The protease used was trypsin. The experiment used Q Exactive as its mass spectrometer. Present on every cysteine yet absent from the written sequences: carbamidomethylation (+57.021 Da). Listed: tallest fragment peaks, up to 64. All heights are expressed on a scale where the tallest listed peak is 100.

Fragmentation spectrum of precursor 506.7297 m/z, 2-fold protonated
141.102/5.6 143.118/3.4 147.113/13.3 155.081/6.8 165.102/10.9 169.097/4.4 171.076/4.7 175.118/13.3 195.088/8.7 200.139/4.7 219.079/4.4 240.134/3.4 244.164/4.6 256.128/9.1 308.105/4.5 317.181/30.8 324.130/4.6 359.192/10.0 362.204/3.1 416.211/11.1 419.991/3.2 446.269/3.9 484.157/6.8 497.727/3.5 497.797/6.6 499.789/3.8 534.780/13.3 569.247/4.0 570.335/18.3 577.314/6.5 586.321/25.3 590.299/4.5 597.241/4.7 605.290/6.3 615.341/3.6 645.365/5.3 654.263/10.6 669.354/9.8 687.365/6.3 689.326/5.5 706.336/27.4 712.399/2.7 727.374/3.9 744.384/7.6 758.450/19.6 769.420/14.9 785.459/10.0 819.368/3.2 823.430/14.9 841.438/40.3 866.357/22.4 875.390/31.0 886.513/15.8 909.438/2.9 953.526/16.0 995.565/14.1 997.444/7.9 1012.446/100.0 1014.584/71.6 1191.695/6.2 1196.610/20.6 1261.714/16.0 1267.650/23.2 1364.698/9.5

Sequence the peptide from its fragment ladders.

With a charge of 2+, the precursor at m/z 506.7297 amounts to 1011.445 Da as a neutral molecule.

The y ions, taken from the C-terminus, build up from water plus a proton (19.018):
y1 147.113: +128.095 = K
y3 359.192: +212.079 = possibly D + P (order not shown)
y4 416.211: +57.019 = G
y6 689.326: +273.115 = possibly C(+57.02) + L/I, or S + W (order not shown)
y ion 875.390: +186.064 = possibly W, or A + D, or E + G (order not shown)
Last y ion to MH+: 137.06 = H

Reading the b ions from the N-terminus, with a proton (1.007) as the start:
b2 195.088: +194.081 = possibly G + H (order not shown)
b3 324.130: +129.042 = E
b4 484.157: +160.027 = C(+57.02)
b5 597.241: +113.084 = L/I
b6 654.263: +57.022 = G
What is left from the last b ion to MH+ less water: 340.18 = an unresolved gap

Between the cleavages of b 195.088 and y 875.390, by the precursor mass: 57.02 = G

Together the steps give HGECLG[212.079]K, with each open stretch written as its mass. Each L may be isoleucine.

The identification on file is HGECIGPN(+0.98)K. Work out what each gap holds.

PN(+0.98) accounts for the 212.079 gap (calc. 212.080).
Calculated mass 1011.444 Da; observed 1011.445 Da.

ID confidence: secure, 98%
Interpreted peaks:
ion	m/z
y(1)	147.113
b(2)	195.088
b(3)	324.130
y(3)	359.192
y(4)	416.211
b(4)	484.157
prec-H2O²⁺	497.727
a(5)	569.247
b(5)	597.241
b(6)	654.263
y(6)	689.326
y(8)	875.390
prec	1012.446